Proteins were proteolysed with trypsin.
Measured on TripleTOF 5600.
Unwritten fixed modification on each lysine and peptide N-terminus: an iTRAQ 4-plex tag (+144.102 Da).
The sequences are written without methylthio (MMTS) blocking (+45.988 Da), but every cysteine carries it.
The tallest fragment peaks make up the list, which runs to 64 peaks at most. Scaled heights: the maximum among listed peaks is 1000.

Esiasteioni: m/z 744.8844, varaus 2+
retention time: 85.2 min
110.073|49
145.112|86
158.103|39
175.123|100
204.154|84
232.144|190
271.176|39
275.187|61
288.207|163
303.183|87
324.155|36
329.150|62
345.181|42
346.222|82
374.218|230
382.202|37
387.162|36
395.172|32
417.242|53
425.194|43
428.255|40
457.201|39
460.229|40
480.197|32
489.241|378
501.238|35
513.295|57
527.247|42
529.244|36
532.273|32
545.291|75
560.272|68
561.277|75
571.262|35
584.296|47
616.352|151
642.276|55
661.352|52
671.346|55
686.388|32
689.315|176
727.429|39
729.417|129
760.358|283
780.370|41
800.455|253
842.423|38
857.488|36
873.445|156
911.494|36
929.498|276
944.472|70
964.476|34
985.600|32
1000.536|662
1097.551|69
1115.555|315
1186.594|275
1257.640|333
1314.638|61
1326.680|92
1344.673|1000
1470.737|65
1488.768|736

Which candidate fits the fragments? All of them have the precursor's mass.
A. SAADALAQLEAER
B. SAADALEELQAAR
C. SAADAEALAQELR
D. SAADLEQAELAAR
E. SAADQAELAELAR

Candidate C: SAADAEALAQELR.

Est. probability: 0.99
Ions assigned:
288.207	y2
417.242	y3
545.291	y4
616.352	y5
729.417	y6
800.455	y7
929.498	y8
1000.536	y9
1115.555	y10
1186.594	y11
1257.640	y12
232.144	b1
303.183	b2
374.218	b3
489.241	b4
560.272	b5
689.315	b6
760.358	b7
873.445	b8
944.472	b9
1314.638	b12
271.176	y2-17
911.494	y8-18
1097.551	y10-18
275.187	a2
346.222	a3
1488.768	precursor